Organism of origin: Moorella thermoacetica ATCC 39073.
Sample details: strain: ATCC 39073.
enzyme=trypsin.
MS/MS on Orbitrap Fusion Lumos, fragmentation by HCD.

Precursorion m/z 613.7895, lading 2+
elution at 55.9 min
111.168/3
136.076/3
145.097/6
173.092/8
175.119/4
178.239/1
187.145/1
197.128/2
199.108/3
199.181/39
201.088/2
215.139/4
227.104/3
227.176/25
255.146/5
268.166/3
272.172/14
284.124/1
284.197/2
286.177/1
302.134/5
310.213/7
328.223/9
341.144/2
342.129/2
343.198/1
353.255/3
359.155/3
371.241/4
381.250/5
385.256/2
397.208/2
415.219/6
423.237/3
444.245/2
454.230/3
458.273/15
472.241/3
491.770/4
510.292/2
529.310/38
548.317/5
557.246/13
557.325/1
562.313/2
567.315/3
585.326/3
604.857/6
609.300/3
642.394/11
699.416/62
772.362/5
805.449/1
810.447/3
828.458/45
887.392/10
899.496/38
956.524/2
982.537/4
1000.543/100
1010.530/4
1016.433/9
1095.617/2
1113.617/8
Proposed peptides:
* IPEDYADTFR [strong]
Elemental formula: C55H79N13O19
Monoisotopic mass: 1225.5615 Da
Precursor mass error: +2.4 ppm
Cleavages seen: 7 of 9
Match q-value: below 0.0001
Stretches of unproven order: A6-D7, T8-F9
Identified fragments: y1 = 175.119 | y3 = 423.237 | y5 = 609.300 | y6 = 772.362 | y7 = 887.392 | y8 = 1016.433 | y9++ = 557.246 | immonium Y = 136.076
Likely interfering peptide: ILTAEGIASVPR, 2+, precursor 613.86. Ions: b2 = 227.176 | y2 = 272.172 | b3 = 328.223 | y3 = 371.241 | y4 = 458.273 | y5 = 529.310 | b6 = 585.326 | y6 = 642.394 | y7 = 699.416 | y8 = 828.458 | y9 = 899.496 | y10 = 1000.543